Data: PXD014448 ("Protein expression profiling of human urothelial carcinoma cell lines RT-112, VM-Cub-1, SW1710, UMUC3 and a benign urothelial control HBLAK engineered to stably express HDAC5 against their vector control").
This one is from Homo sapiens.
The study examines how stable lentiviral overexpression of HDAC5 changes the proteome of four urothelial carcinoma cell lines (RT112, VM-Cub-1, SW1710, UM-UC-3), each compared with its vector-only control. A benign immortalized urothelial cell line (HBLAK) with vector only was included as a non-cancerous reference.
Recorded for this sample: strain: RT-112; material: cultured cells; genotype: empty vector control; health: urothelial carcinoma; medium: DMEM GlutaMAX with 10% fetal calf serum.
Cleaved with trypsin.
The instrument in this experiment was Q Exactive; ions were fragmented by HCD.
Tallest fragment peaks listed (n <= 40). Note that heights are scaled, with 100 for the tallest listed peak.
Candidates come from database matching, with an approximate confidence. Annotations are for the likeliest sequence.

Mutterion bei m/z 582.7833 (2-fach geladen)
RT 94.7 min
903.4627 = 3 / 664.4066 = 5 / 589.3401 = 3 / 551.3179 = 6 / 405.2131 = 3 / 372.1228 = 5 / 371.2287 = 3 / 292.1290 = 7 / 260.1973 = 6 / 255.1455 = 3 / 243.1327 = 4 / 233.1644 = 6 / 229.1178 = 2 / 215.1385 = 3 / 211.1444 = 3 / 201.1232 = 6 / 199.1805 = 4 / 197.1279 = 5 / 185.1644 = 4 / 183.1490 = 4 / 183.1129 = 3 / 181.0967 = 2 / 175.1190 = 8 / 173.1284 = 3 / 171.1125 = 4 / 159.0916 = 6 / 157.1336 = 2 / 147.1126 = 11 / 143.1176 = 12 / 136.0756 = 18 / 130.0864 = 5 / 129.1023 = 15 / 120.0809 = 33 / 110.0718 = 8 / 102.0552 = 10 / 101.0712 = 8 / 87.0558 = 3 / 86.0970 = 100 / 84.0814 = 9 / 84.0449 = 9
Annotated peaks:
84.0449 → E-H2O immonium
84.0814 → K-NH3 immonium
86.0970 → L/I immonium
101.0712 → Q immonium
102.0552 → E immonium
129.1023 → y1-H2O
130.0864 → y1-NH3
136.0756 → Y immonium
147.1126 → y1
201.1232 → DL-CO internal
215.1385 → LE-CO internal
229.1178 → DL internal
243.1327 → LE internal
260.1973 → y2
292.1290 → YQ internal
371.2287 → y3-NH3
372.1228 → b3
405.2131 → IYQ internal
551.3179 → y4
664.4066 → y5
Best candidate: C(pyrocam)DLEIYQLK
Certainty: 70%
Alternatives: nothing close
Measured neutral mass: 1163.552 Da